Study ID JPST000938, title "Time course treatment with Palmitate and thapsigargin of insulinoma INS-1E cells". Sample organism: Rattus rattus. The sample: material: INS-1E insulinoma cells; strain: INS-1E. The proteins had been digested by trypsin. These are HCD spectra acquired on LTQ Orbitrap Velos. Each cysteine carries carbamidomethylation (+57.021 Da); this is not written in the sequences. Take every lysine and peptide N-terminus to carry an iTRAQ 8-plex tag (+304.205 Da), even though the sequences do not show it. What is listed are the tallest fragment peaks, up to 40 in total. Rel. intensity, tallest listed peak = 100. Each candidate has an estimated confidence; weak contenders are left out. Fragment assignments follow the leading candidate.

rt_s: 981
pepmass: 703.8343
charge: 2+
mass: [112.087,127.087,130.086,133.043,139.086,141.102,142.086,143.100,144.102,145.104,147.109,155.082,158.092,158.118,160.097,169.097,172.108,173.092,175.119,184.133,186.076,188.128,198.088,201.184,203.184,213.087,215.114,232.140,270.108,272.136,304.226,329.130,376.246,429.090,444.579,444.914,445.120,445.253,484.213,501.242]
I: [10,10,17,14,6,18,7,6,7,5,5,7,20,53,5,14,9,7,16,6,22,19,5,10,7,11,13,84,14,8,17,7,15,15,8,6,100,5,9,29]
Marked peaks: y2 (232.140) | y5 (501.242) | y1-NH3 (158.092) | y1 (175.119) | b1 (376.246) | imm C(cam) (133.043) | int DGP (270.108) | y2-NH3 (215.114) | imm R-NH3 (112.087) | y5-NH3 (484.213) | int PAC (329.130)
Sequence: APACSDGPDGR, 0.90
Modifications: only the fixed ones; Chemical formula: C49[13C]7H91N18[15N]O21S; Precursor error: -1.6 ppm; Matched intensity: 36%; Backbone bonds with an ion: 4 of 10; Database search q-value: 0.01; Observed mass: 1405.654 Da; Order not shown by the fragments: P2-D6, G7-D9